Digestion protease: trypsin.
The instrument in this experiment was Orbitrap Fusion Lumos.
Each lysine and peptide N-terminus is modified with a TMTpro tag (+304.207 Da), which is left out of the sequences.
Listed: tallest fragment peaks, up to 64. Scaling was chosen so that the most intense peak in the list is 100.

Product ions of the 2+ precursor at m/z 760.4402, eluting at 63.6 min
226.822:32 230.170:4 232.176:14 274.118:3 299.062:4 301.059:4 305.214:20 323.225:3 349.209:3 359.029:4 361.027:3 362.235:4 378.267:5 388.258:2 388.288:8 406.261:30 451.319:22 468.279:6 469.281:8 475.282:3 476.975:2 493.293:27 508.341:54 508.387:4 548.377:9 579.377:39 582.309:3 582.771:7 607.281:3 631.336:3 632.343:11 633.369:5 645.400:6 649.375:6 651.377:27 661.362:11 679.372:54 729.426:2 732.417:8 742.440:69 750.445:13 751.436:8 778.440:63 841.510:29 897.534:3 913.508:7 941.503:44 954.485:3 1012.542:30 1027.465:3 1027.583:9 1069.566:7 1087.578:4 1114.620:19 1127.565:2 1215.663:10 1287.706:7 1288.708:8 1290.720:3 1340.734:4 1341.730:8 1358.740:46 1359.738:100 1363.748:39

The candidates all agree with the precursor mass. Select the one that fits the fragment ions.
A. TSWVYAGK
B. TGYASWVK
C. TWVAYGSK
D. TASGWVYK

A
Matches (b and y ions) = 14 for A, 4 for B, 4 for C and 4 for D.

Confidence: very strong, 99%
Identified fragments:
ion	m/z
y4	742.440
b4	778.440
y2	508.341
b3	679.372
b5	941.503
y3	579.377
b6	1012.542
b1	406.261
y5	841.510
b2	493.293
a3	651.377
y1	451.319
whole tag	305.214
y7	1114.620
a4	750.445
b3-H2O	661.362
y6	1027.583
precursor-H2O^2+	751.436
b7	1069.566
a5	913.508
a1	378.267
b2-H2O	475.282
internal-SW	274.118